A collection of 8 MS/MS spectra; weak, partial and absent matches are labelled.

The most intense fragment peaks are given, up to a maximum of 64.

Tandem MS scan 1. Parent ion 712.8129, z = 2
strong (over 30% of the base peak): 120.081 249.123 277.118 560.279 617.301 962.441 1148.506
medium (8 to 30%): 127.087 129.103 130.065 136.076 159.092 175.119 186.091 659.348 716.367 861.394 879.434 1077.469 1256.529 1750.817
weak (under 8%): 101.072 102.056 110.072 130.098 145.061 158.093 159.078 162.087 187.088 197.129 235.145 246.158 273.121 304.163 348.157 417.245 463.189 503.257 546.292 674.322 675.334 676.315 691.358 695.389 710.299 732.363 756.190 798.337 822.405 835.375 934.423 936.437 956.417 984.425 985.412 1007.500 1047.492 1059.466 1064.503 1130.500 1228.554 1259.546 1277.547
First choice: FEADTE(cam)EELER (weak); FEADTEE(cam)ELER (very weak)
The doubt is over which residue is modified.
Observed mass: 1423.611 Da
Interpreted peaks for the leading candidate: y_1 (175.119), y_2 (304.163), y_3 (417.245), y_4 (546.292), y_5 (675.334), y_6 (861.394), y_7 (962.441), y_8 (1077.469), y_9 (1148.506), y_10 (1277.547), b_2 (277.118), b_3 (348.157), y_1-NH3 (158.093), y_8-H2O (1059.466), y_9-H2O (1130.500), y_10-H2O (1259.546), a_2 (249.123), immonium E (102.056), immonium F (120.081)

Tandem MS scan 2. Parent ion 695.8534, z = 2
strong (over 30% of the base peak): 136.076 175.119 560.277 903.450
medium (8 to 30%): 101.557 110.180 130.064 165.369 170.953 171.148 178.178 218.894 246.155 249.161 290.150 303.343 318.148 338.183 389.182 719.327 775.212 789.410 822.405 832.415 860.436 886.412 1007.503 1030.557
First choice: VAM(ox)GLAIEEK(carb)DR (strong)
PTMs: oxidation on M3 and carbamylation on K10; Chemical formula: C57H99N17O21S; Mass error: +0.0 ppm; Intensity explained: 33%; Observed mass: 1389.692 Da
Interpreted peaks: y_1 (175.119), y_2 (290.150), y_5 (719.327), y_6 (832.415), y_7 (903.450), b_3 (318.148), y_7-NH3 (886.412)

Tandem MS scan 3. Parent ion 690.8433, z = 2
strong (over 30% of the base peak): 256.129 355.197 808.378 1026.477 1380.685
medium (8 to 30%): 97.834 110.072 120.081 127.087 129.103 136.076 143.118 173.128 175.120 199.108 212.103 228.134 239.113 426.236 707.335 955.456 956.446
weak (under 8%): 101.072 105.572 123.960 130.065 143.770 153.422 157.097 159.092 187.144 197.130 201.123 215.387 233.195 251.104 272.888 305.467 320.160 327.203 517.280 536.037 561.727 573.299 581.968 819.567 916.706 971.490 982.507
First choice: (fo)-VAGVAFTGSTDTAR (strong)
PTMs: formylation on the N-terminus; Chemical formula: C58H93N17O22; Mass error: +2.9 ppm; Intensity explained: 67%; Observed mass: 1379.672 Da
Interpreted peaks: y_1 (175.120), y_7 (707.335), y_8 (808.378), y_9 (955.456), y_10 (1026.477), b_2 (199.108), b_3 (256.129), b_4 (355.197), b_5 (426.236), b_6 (573.299), a_3 (228.134), a_4 (327.203), parent (1380.685), int(GV-CO) (129.103), int(GV) (157.097), int(AFT) (320.160), immonium F (120.081)

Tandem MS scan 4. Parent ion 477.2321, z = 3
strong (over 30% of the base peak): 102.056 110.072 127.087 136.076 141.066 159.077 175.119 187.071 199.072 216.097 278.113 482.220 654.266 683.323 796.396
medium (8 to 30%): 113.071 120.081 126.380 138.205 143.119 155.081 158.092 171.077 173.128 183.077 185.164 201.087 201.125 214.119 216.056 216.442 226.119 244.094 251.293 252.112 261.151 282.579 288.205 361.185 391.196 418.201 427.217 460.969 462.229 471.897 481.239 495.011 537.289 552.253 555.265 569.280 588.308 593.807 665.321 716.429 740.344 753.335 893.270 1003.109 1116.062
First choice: GE(cam)GGYLINAHGER (very weak); (cam)-GEGGYLINAHGER (very weak); GEGGYLINAH(cam)GER (very weak); GEGGYLINAHGE(cam)R (very weak)
The doubt is over which residue is modified.
Observed mass: 1428.674 Da
Interpreted peaks for the leading candidate: y_1 (175.119), y_3 (361.185), y_5 (569.280), y_6 (683.323), y_7 (796.396), y_11++ (593.807), b_2 (244.094), y_1-NH3 (158.092), y_5-NH3 (552.253), y_6-H2O (665.321), a_2 (216.097), int(GGY) (278.113), int(GGYL) (391.196), immonium E (102.056), immonium H (110.072), immonium Y (136.076)

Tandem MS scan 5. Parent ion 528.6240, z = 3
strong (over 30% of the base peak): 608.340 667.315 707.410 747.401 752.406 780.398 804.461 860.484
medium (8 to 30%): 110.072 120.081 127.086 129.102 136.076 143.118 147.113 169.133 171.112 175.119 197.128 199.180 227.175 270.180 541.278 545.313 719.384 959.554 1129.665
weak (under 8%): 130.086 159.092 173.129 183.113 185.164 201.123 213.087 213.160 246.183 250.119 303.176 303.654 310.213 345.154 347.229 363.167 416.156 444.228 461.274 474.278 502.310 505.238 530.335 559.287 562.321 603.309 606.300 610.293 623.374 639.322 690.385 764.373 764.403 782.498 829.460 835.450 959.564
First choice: (carb)-GGTTHLGLPVFNTVK (moderate)
Observed mass: 1582.850 Da
Interpreted peaks: y_1 (147.113), y_2 (246.183), y_3 (347.229), y_4 (461.274), y_5 (608.340), y_6 (707.410), y_7 (804.461), b_6 (610.293), b_7 (667.315), b_8 (780.398), b_14++ (719.384), y_1-H2O (129.102), y_1-NH3 (130.086), y_6-NH3 (690.385), a_7 (639.322), a_8 (752.406), int(LG-CO) (143.118), int(PV-CO) (169.133), int(LG) (171.112), int(TV-CO) (173.129), int(TV-H2O) (183.113), int(PV) (197.128), int(TV) (201.123), int(LPV) (310.213), int(FNT-H2O) (345.154), int(FNT) (363.167), int(PVFNT) (559.287), immonium H (110.072), immonium F (120.081)

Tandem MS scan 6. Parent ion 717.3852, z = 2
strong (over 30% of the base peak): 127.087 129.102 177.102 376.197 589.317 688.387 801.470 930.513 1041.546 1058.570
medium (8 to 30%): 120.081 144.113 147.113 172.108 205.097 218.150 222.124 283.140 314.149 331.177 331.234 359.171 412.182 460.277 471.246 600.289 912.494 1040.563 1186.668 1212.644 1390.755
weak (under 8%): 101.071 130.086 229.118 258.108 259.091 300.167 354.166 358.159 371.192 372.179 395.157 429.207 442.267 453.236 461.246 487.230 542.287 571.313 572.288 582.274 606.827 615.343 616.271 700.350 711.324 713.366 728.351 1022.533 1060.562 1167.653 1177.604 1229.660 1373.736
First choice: no peptide assigned
Observed mass: 1432.756 Da

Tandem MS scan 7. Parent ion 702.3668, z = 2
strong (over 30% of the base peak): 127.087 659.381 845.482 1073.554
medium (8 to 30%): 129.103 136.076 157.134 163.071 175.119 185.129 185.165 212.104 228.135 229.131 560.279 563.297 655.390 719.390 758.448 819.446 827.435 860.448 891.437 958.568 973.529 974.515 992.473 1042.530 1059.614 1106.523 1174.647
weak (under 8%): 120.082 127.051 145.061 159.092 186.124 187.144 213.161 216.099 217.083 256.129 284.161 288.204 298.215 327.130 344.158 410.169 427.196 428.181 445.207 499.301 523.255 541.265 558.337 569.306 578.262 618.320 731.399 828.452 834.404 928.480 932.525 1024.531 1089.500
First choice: ALINTGDGVGM(ox)ALR (very strong)
PTMs: oxidation on M11; Chemical formula: C58H102N18O20S; Mass error: -3.4 ppm; Intensity explained: 28%; Observed mass: 1402.719 Da
Interpreted peaks: y_1 (175.119), y_2 (288.204), y_5 (563.297), y_7 (719.390), y_8 (834.404), y_9 (891.437), y_10 (992.473), y_11 (1106.523), b_2 (185.129), b_3 (298.215), y_5-CH4SO (499.301), y_7-CH4SO (655.390), y_9-CH4SO (827.435), y_10-CH4SO (928.480), y_11-CH4SO (1042.530), y_11-NH3 (1089.500), a_2 (157.134)

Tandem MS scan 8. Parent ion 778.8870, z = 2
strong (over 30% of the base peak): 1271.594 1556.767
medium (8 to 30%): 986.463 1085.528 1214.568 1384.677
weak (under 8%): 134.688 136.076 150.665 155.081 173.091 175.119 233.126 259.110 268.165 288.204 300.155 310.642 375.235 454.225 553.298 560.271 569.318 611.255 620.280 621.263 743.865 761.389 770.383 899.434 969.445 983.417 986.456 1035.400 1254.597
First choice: ATLGEVSNSEH(cam)SLR (moderate)
Observed mass: 1555.759 Da
Interpreted peaks: y_1 (175.119), y_2 (288.204), y_3 (375.235), y_4 (569.318), y_7 (899.434), y_8 (986.463), y_9 (1085.528), y_10 (1214.568), y_11 (1271.594), y_12 (1384.677), b_2 (173.091), y_8-NH3 (969.445), b_2-H2O (155.081), b_3-H2O (268.165), b_5-H2O (454.225), b_6-H2O (553.298), parent-NH3++ (770.383), parent (1556.767), int(LGE) (300.155)

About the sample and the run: This sample is of Pseudomonas aeruginosa BWHPSA046 origin. Lysate (1 mg/mL) incubated with CyC32yne 200 µM or DMSO overnight; click reaction with desthiobiotin-PEG3-azide; acetone precipitation; streptavidin enrichment; in-gel trypsin digestion; nanoLC-MS/MS on Q Exactive Plus (HCD). The proteins had been digested by trypsin. Which instrument? Q Exactive Plus. Fragment m/z values are singly charged equivalents where a charge could be assigned, and as recorded otherwise.